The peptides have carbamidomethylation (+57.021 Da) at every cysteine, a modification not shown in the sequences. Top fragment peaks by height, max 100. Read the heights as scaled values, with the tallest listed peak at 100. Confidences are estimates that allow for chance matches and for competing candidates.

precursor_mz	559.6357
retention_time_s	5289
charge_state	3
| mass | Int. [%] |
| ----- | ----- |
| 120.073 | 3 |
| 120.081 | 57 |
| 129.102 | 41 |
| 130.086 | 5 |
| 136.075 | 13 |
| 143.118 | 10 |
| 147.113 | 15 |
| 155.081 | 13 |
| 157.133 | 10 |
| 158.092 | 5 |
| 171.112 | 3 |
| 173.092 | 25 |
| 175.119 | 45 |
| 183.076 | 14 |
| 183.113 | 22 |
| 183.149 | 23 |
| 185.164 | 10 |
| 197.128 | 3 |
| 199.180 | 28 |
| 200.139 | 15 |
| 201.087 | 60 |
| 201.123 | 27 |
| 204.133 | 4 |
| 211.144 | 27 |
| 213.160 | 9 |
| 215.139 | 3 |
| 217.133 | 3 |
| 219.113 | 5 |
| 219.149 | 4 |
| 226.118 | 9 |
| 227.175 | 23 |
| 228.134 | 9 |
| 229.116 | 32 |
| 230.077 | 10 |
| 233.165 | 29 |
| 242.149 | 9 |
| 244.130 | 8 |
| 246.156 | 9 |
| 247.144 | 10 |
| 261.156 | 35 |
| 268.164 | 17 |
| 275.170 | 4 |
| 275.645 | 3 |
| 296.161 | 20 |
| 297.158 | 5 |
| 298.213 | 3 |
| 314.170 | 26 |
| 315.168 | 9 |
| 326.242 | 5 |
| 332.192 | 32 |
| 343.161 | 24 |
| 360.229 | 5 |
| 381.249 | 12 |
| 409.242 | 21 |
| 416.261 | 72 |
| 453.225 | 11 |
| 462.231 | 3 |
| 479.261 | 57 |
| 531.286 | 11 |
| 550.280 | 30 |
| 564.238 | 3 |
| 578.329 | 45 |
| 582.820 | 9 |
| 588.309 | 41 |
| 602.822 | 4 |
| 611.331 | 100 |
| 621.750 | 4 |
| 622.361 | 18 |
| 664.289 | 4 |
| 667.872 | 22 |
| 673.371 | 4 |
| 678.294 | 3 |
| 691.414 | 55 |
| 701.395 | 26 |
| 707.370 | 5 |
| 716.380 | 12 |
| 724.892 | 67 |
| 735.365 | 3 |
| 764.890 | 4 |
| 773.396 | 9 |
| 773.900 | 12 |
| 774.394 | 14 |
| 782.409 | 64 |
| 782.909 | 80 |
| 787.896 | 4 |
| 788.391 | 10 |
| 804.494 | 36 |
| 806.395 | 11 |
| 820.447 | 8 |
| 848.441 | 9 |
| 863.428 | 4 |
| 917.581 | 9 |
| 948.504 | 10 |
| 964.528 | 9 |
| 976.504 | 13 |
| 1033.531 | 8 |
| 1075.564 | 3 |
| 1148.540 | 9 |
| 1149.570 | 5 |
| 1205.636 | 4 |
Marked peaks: no ion series assigned
Interpretation: no reliable match
Observed mass: 1675.885 Da

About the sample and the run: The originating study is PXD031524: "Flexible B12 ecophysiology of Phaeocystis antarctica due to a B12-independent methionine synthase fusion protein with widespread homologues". The origin of the sample is Phaeocystis antarctica. Digestion of the proteins employed trypsin. Mass spectrometer: Q Exactive.